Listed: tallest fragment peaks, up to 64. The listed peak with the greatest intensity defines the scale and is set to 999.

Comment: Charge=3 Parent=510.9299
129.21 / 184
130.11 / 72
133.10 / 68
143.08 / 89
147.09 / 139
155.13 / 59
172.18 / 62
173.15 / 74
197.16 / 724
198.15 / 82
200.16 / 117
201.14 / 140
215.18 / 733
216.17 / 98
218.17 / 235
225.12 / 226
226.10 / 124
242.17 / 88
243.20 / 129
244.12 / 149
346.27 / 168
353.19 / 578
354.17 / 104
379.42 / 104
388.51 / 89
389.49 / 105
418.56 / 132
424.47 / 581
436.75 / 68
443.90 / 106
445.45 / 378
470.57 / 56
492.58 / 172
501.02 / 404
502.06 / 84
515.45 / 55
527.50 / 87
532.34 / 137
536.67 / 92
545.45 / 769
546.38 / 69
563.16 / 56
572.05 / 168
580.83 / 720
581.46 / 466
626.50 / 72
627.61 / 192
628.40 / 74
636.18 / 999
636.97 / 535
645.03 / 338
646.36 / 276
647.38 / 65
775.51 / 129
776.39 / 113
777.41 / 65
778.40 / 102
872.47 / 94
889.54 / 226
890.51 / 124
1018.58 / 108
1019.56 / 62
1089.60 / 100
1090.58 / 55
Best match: EIQAAENENSVKAK [0.99]
PTMs: none
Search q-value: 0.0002
Protein: FlgN family protein (Ccel_0107, B8I4E1)
Location: 107-120
Protein's organism: Ruminiclostridium cellulolyticum
Observed mass: 1529.768 Da
Residues whose order the peaks leave open: E1-I2, S10-V11
Fragment annotation:
129.21  y1-H2O
147.09  y1
200.16  y2-H2O
201.14  y2-NH3
215.18  a2
218.17  y2
225.12  b2-H2O
243.20  b2
346.27  y3
353.19  b3-H2O
388.51  y7++
445.45  y8++ or y4
515.45  y5-NH3
532.34  y5
545.45  y10++
580.83  y11++
645.03  y12++
646.36  y6
647.38  y6 isotope
775.51  y7
872.47  y8-NH3
889.54  y8
890.51  y8 isotope
1018.58  y9
1019.56  y9 isotope
1089.60  y10
1090.58  y10 isotope

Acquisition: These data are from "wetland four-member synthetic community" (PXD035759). Proteolytic enzyme: trypsin. Spectra were recorded on LTQ Orbitrap Elite using HCD fragmentation. MS2 resolution: low (0.5 m/z tolerance).